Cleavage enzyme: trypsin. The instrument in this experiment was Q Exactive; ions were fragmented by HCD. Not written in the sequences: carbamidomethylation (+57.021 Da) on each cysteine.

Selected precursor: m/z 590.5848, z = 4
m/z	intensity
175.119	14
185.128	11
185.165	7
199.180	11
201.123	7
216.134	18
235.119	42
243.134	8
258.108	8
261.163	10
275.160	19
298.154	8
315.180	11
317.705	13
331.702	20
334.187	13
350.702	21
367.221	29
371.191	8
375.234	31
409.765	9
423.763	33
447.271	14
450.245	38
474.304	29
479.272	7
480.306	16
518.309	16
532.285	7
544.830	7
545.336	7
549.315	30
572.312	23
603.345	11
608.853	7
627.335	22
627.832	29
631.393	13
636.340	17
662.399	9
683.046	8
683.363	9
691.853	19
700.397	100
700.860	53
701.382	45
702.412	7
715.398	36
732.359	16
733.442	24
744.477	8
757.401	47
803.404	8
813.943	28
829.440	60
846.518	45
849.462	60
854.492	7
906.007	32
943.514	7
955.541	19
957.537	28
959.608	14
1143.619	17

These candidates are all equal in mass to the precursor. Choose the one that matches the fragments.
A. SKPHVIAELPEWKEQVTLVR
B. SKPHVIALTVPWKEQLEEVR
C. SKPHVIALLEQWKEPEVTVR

Option C.

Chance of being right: 0.99
Fragment assignments:
mz,ion
700.40,y6
829.44,y7
849.46,y14²⁺
700.86,y11²⁺
757.40,y12²⁺
846.52,b8
235.12,int PH
450.25,b4
715.40,y18³⁺
423.76,b8²⁺
906.01,y15²⁺
375.23,y3
549.32,b5
367.22,b7²⁺
474.30,y4
627.83,y10-NH3²⁺
957.54,y8
813.94,y13²⁺
733.44,b7
572.31,y9²⁺
627.34,y10-H2O²⁺
350.70,y6²⁺
331.70,b6²⁺
955.54,y16²⁺
275.16,b5²⁺
691.85,y11-H2O²⁺
216.13,b2
636.34,y10²⁺
1143.62,y9
480.31,b9²⁺
518.31,int PHVIA
447.27,int PHVI
959.61,b9
175.12,y1
334.19,int PHV
631.39,int PHVIAL
603.35,y5
315.18,int WK
185.13,int IA
662.40,b6
683.05,y17³⁺
258.11,int EQ
243.13,int LE
371.19,int LEQ
201.12,int VT
545.34,b10²⁺+i
608.85,b11²⁺
532.29,b5-NH3
479.27,y8²⁺
943.51,b16²⁺
544.83,b10²⁺